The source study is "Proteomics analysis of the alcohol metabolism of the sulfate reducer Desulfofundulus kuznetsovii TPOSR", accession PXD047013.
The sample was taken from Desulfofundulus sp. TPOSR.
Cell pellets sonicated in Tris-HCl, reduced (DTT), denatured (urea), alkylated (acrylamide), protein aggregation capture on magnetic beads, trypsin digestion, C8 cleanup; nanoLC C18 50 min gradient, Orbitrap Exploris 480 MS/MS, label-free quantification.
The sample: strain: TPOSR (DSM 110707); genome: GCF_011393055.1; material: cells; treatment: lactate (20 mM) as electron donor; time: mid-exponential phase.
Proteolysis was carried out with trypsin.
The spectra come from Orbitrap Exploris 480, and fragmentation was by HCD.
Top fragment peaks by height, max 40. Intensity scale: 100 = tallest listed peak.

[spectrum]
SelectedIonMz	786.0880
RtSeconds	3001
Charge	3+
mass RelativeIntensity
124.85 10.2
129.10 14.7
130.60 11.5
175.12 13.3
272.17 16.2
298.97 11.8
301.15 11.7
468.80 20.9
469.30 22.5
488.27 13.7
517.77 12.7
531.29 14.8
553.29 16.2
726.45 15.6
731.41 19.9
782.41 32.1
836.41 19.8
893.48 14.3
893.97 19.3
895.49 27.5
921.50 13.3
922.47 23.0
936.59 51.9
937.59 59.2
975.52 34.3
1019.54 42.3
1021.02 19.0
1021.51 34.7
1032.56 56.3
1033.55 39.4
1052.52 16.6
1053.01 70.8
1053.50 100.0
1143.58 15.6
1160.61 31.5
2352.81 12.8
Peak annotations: {"175.12": "y1", "531.29": "y4", "731.41": "y6", "975.52": "y8", "488.27": "y8^2", "1032.56": "y9", "1160.61": "y10", "782.41": "b8", "895.49": "b9", "1143.58": "y10-17", "1021.02": "y19-17^2", "1021.51": "y19-17^2+i"}
Best match: QLGLSPADIVAMQGPFSLELNR
Match probability: 90%
Modified residues: none
Elemental formula: C104H170N28O32S
Matched intensity: 33%
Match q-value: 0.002
Protein match: Cobalt-precorrin 6A reductase (SAMN02745219_00949, A0A1M6DKD1)
Residues whose order the peaks leave open: Q1-D8, V10-M12, P15-F16, S17-L18, E19-N21